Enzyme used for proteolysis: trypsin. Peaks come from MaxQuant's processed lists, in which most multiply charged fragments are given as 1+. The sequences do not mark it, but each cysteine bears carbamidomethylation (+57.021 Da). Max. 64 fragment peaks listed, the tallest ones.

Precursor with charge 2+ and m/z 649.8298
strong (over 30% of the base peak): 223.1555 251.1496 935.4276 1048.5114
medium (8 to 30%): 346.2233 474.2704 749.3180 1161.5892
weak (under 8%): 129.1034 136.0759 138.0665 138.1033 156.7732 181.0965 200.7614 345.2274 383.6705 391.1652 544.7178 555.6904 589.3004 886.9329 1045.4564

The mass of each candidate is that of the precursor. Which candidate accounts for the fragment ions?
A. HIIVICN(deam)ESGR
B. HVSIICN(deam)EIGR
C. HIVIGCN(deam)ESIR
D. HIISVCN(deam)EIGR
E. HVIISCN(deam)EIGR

Choice D, HIISVCN(deam)EIGR. How many b and y ions match? 4 for A, 5 for B, 3 for C, 8 for D and 5 for E.

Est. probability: 0.99
Explained peaks:
1048.5114 y9
223.1555 a2
935.4276 y8
251.1496 b2
1161.5892 y10
474.2704 y4
346.2233 b3-H2O
749.3180 y6
345.2274 y3
589.3004 y5